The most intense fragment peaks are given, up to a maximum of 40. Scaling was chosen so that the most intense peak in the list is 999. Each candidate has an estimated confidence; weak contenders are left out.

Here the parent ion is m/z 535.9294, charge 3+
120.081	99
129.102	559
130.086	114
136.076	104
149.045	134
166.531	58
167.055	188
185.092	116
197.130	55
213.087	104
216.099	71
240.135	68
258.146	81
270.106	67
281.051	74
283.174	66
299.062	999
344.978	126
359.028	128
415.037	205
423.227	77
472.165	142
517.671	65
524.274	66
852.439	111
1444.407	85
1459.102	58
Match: PDGSDPGKSGALTFEK
Estimated confidence: 90%
Modified residues: none | Formula: C69H108N18O26 | Calculated monoisotopic mass: 1604.7682 Da | Precursor error: -1.1 ppm | Share of listed intensity explained: 42% | Cleavages seen: 6 of 15 | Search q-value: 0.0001 | Measured neutral mass: 1604.766 Da | Stretches of unproven order: P1-D2, S4-D5, P6-K8, S9-L12, F14-K16
Peak annotations:
423.23: y3 +FEK
524.27: y4 +T
852.44: y8
213.09: b2 +PD
270.11: b3 +G
472.17: b5 +SD
129.10: y1-H2O
130.09: y1-NH3
258.15: y2-H2O
185.09: a2
216.10: int SGA
283.17: int PGK
120.08: immonium F

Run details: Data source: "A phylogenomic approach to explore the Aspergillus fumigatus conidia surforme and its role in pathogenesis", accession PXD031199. Conditions of this sample: material: conidial surface peptides (trypsin shaving); medium: potato dextrose agar. Peptides were produced with trypsin as the protease. The mass spectrometer used for acquisition was Q Exactive HF.